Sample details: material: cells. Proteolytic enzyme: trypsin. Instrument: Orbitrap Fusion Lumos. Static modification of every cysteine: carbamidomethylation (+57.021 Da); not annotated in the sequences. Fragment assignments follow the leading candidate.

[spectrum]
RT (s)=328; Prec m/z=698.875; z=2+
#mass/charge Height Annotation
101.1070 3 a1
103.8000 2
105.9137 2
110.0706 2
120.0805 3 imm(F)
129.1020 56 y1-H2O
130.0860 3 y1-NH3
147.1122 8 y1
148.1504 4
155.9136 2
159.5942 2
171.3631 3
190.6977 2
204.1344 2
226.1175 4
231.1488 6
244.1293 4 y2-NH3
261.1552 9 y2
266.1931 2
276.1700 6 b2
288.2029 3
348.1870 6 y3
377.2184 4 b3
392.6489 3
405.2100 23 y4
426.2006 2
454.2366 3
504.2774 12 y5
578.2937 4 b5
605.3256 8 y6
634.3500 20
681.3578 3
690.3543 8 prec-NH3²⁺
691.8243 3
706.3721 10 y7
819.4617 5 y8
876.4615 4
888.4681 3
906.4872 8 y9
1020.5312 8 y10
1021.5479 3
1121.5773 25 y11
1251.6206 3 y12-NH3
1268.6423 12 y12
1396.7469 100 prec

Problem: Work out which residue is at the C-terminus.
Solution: Lysine [K].

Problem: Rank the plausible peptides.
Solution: KFTNSLTTVGSNK
ID confidence: 99%

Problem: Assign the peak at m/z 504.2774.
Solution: m/z 504.2774, ion y5, the last 5 residues (VGSNK), charge 1+.

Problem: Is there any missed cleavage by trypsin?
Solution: missed=1; after K1.

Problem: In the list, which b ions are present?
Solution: b2, b3 and b5.

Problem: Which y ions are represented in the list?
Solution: y1, y2, y3, y4, y5, y6, y7, y8, y9, y10, y11 and y12.